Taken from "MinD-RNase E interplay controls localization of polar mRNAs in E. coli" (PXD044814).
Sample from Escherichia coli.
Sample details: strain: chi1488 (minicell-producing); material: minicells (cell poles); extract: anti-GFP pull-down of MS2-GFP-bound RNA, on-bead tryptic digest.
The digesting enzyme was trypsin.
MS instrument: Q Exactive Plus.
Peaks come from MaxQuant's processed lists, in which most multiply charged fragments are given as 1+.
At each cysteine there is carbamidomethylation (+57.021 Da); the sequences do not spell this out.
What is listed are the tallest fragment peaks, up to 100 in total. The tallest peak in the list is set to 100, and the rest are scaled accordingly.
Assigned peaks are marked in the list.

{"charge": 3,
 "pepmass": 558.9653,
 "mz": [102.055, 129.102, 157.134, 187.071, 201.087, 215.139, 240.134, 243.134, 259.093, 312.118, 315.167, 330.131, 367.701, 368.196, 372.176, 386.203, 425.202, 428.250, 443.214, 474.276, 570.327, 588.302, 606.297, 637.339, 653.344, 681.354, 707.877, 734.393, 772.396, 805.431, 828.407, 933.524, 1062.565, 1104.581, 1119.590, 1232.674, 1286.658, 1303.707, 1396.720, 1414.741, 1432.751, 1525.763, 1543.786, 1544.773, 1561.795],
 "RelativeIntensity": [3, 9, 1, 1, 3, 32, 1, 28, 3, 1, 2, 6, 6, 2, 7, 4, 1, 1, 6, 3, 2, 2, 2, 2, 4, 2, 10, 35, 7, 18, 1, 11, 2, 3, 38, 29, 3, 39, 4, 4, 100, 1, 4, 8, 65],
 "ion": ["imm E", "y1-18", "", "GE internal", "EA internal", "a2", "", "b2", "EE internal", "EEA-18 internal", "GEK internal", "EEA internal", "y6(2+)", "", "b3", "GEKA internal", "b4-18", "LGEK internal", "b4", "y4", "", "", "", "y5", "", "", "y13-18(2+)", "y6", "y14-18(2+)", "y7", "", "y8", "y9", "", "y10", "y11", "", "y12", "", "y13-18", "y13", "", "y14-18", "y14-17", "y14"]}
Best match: IEEALGEKAPYNGRK
P(correct): 99%
Chemical formula: C73H119N21O24
Matched intensity: 94%
Bonds covered: 11 of 14
Species: Escherichia coli
Order taken from the database: N12-K15